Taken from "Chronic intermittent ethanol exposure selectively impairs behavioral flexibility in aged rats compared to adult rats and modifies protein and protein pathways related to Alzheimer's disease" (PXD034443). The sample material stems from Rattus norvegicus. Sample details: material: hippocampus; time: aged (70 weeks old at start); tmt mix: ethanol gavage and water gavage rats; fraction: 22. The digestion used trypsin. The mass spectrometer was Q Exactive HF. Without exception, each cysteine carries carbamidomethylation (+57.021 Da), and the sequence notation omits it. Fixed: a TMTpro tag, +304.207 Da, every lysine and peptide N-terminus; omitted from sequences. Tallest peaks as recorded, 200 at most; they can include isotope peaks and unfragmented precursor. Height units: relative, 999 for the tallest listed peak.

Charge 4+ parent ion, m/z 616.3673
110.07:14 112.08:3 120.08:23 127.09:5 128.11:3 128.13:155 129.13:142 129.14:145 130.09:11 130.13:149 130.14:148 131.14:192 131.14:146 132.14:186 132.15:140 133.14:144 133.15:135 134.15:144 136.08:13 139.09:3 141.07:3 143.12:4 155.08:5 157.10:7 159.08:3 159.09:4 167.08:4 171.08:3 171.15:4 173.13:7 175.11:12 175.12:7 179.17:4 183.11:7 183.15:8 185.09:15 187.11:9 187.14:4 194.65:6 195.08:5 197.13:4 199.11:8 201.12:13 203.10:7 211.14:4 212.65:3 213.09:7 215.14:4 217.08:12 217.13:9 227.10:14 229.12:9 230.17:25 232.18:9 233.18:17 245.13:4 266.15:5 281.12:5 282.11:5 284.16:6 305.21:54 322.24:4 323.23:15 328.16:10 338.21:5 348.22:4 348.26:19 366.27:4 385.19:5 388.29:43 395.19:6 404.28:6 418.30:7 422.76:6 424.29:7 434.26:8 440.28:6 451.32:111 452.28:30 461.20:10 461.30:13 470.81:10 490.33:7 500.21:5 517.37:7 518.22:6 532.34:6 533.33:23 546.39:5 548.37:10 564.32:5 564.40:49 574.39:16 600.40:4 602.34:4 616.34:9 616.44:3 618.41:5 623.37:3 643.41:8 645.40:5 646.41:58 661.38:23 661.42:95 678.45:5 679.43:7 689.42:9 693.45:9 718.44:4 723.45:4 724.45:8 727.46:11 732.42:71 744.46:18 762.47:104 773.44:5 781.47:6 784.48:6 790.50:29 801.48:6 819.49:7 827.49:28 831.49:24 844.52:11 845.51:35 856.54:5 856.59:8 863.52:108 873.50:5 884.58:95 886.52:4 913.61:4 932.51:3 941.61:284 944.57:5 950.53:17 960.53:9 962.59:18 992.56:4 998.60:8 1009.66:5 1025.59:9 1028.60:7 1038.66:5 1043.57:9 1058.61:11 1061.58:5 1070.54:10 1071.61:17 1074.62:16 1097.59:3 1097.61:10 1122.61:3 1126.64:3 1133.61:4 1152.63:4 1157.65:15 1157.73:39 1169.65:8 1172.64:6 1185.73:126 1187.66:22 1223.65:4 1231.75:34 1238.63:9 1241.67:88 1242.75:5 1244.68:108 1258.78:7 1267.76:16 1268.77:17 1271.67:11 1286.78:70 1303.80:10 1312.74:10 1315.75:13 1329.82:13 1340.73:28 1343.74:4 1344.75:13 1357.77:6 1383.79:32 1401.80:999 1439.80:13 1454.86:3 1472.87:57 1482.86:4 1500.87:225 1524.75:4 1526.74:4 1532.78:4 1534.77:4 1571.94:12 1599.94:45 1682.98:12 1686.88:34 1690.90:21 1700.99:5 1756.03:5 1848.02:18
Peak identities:
| m/z | ion |
|---|---|
| 120.08 | imm(F) |
| 127.09 | int. GP-28 |
| 128.13 | reporter |
| 129.13 | reporter |
| 129.14 | reporter |
| 130.13 | reporter |
| 130.14 | reporter |
| 131.14 | reporter |
| 131.14 | reporter |
| 132.14 | reporter |
| 132.15 | reporter |
| 133.14 | reporter |
| 133.15 | reporter |
| 134.15 | reporter |
| 155.08 | int. GP |
| 173.13 | int. VT-28 |
| 175.11 | int. TT-28 |
| 183.11 | int. VT-18 |
| 185.09 | int. TT-18 |
| 201.12 | int. VT |
| 203.10 | int. TT |
| 217.08 | int. TD |
| 217.13 | int. PF-28 |
| 245.13 | int. PF |
| 305.21 | cleaved tag |
| 424.29 | a(1) |
| 451.32 | y(1) |
| 452.28 | b(1) |
| 461.20 | int. PFTD |
| 490.33 | int. KG |
| 546.39 | y(2)-18 |
| 564.40 | y(2) |
| 643.41 | y(3)-18 |
| 661.42 | y(3) |
| 744.46 | y(4)-18 |
| 762.47 | y(4) |
| 845.51 | y(5)-18 |
| 856.59 | a(2) |
| 863.52 | y(5) |
| 884.58 | b(2) |
| 913.61 | a(3) |
| 941.61 | b(3) |
| 944.57 | y(6)-18 |
| 962.59 | y(6) |
| 1038.66 | b(4) |
| 1157.73 | a(5) |
| 1185.73 | b(5) |
| 1258.78 | a(6) |
| 1268.77 | b(6)-18 |
| 1286.78 | b(6) |
| 1383.79 | b(7)-18 |
| 1401.80 | b(7) |
| 1472.87 | a(8) |
| 1482.86 | b(8)-18 |
| 1500.87 | b(8) |
| 1571.94 | a(9) |
| 1599.94 | b(9) |
| 1682.98 | b(10)-18 |
| 1700.99 | b(10) |
Proposed peptides: {"FKGPFTDVVTTN(-nh3)LK": "medium"}
Observed mass: 2461.440 Da